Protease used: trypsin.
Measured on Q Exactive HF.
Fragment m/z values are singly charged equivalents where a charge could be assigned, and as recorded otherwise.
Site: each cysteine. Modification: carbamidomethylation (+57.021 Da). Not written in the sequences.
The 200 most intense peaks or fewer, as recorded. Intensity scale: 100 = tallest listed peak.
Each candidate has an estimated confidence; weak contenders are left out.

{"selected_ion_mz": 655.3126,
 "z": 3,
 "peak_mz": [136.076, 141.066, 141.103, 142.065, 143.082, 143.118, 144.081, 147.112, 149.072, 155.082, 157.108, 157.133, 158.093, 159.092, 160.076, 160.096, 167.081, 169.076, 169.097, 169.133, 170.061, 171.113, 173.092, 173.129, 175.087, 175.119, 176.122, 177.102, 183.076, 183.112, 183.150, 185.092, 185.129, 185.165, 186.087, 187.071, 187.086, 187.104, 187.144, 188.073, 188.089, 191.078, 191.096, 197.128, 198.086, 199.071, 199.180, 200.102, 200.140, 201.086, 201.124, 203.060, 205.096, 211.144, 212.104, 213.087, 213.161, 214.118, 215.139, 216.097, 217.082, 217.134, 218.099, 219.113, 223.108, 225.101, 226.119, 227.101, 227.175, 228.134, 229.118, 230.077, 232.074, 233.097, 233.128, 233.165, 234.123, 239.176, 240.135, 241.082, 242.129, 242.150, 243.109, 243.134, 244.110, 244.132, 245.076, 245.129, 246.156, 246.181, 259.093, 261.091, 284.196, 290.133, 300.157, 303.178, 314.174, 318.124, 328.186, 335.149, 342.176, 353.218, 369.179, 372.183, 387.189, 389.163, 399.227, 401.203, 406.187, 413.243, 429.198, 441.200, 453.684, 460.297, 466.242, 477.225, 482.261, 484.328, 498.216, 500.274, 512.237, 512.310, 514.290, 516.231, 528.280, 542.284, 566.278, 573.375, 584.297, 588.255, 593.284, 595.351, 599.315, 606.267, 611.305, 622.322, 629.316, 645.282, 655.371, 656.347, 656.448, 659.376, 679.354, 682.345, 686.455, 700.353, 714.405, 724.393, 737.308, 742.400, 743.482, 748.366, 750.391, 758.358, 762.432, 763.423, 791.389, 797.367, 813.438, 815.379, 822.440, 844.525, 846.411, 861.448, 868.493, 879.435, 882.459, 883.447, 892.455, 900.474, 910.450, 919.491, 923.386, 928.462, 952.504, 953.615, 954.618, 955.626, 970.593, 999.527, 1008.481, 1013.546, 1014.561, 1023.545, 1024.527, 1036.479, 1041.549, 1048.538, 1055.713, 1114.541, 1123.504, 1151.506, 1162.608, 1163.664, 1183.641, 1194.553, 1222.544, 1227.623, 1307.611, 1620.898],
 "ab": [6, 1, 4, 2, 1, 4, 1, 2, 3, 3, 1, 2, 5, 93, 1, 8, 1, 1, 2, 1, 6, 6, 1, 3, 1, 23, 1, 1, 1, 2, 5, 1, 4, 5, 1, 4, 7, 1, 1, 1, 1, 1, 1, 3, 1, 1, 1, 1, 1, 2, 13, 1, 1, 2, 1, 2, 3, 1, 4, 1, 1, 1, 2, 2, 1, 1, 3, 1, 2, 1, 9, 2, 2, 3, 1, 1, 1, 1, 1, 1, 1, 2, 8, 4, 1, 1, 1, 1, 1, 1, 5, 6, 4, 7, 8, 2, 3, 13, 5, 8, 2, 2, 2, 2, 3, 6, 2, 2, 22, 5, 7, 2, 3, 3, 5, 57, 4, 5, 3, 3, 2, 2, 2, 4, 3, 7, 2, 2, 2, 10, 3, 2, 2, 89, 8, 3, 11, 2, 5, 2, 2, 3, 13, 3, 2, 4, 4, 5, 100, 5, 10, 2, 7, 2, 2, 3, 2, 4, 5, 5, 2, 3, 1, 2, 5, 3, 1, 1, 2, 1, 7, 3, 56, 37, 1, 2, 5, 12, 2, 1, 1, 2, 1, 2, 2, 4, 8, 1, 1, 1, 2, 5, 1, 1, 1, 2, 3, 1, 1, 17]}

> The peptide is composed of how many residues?
17 amino acid residues.

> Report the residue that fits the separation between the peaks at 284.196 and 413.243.
Gap of 129.047 observed, consistent with residue mass 129.043 for glutamate (E).

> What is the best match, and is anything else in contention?
IGLEESLADIWMEAACR 99%

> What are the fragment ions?
internal AA at 143.082; a2 at 143.118; y1-18 at 157.108; internal LA-28 at 157.133; y1-17 at 158.093; imm. W at 159.092; imm. W iso1 at 160.096; b2 at 171.113; internal EA-28 at 173.092; internal SL-28 at 173.129; y1 at 175.119; y1 iso1 at 176.122; internal EA-18 at 183.076; internal SL-18 at 183.112; internal LA at 185.129; internal AD at 187.071; internal ES-18 at 199.071; internal EA at 201.086; internal SL at 201.124; internal LE-28 at 215.139; internal ES at 217.082; internal DI at 229.118; internal AC at 232.074; internal ME-28 at 233.097; internal EE-18 at 241.082; internal LE at 243.134; internal EE at 259.093; internal ME at 261.091; b3 at 284.196; internal GLE at 300.157; y2-17 at 318.124; y2 at 335.149; internal SLAD at 387.189; y3-17 at 389.163; internal ESLA at 401.203; y3 at 406.187; b4 at 413.243; internal GLEE at 429.198; y7-17^2 at 453.684; y4 at 477.225; a5 at 514.290; b5 at 542.284; y5-18 at 588.255; y5 at 606.267; b6-18 at 611.305; b6 at 629.316; a7 at 714.405; b7-18 at 724.393; y6 at 737.308; b7 at 742.400; b8 at 813.438; a9 at 900.474; b9-18 at 910.450; y7 at 923.386; b9 at 928.462; b10-18 at 1023.545; y8 at 1036.479; b10 at 1041.549; y9 at 1151.506; y10 at 1222.544; b11 at 1227.623

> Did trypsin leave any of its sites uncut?
None present.

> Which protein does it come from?
dTDP-6-deoxy-L-talose 4-dehydrogenase (NAD(P)(+)) (tal1, A0ABY3YZP2), residues 308 to 324.